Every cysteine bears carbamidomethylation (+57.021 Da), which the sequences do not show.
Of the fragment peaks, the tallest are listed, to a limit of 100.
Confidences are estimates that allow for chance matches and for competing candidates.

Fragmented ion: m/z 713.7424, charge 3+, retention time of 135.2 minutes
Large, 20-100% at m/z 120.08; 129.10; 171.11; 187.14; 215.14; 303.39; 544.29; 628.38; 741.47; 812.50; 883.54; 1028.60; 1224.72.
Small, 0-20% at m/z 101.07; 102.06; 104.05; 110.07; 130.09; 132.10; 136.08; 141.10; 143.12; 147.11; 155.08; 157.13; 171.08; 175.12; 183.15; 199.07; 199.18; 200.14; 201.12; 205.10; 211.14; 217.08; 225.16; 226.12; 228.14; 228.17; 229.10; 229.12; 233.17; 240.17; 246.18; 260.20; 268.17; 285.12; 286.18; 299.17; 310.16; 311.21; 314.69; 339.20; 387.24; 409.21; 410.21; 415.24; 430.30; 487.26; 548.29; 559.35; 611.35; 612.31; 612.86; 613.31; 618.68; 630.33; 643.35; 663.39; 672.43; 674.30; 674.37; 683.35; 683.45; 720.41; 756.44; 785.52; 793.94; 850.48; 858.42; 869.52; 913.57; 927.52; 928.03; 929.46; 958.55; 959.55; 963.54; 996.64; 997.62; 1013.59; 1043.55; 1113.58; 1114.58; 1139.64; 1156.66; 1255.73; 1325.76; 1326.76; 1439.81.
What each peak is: y1 = 175.12; y5 = 628.38; y5(2+) = 314.69; y6 = 741.47; y7 = 812.50; y8 = 883.54; y11 = 1224.72; y11(2+) = 612.86; y12 = 1325.76; y12(2+) = 663.39; y13 = 1439.81; y13(2+) = 720.41; y14(2+) = 793.94; y15(2+) = 850.48; y17(2+) = 927.52; y17(3+) = 618.68; b2 = 215.14; b3 = 286.18; y5-NH3 = 611.35; b3-H2O = 268.17; a2 = 187.14; int(GL-CO) = 143.12; int(PG) = 155.08; int(GL) = 171.11; int(LP-CO) = 183.15; int(LP) = 211.14; int(APG) = 226.12; int(KV) = 228.17; int(PM) = 229.10; int(IAPG) = 339.20; int(PGLF) = 415.24; int(PGLFNT) = 630.33; imm. E = 102.06; imm. M = 104.05; imm. F = 120.08; y17(2+)+i = 928.03; y12+i = 1326.76
Top hit: TIAPGLFNTPMLAALPEKVR
Match confidence: 99%
Formula: C98H163N25O26S
Calculated mass: 2138.1922 Da
Mass error: +6.2 ppm
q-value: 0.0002
Species: Drosophila melanogaster
Precursor neutral mass: 2138.205 Da
Residues the ladder does not order: T1-I2, P4-G5, P10-L12, P16-V19

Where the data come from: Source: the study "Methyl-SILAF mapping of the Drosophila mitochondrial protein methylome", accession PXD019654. The sample under study is from Drosophila melanogaster. Proteins were proteolysed with trypsin. Fragmentation technique: HCD.